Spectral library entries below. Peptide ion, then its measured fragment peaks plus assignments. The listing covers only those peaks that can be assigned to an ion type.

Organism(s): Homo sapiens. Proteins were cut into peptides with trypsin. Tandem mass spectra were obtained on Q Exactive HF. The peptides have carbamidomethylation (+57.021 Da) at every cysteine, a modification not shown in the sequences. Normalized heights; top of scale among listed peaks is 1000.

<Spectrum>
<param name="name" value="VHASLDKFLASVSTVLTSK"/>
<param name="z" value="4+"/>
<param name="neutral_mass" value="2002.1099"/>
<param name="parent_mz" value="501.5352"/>
<mz>147.113 159.077 159.113 161.092 171.077 173.129 185.129 187.109 189.087 201.124 209.104 209.140 215.141 216.134 233.164 234.145 237.135 261.161 270.144 288.155 308.172 314.209 317.183 335.193 395.206 430.266 448.276 490.275 506.282 508.288 541.800 547.345 576.315 585.320 623.317 648.392 735.423 751.411 1082.593</mz>
<rel>229 75 119 143 102 228 79 63 120 130 77 136 94 131 174 517 1000 112 159 78 305 55 65 797 85 196 974 84 60 108 60 609 123 85 250 392 589 87 56</rel>
<annotation>"y1" "internal-AS" "internal-SV-CO" "internal-ST-CO" "internal-ST-H2O" "internal-SL-CO" "internal-LA" "internal-SV" "internal-ST" "internal-SL" "internal-HA" "a2" "internal-LT" "y2-H2O" "internal-FL-CO" "y2" "b2" "internal-FL" "internal-VST-H2O" "internal-VST" "b3" "internal-TVL" "y3-H2O" "y3" "b4" "y4-H2O" "y4" "b5-H2O" "b9++" "b5" "b10++" "y5" "b11-H2O++" "b11++" "b6" "y6" "y7" "b7" "b10"</annotation>
</Spectrum>
Reliability: 0.99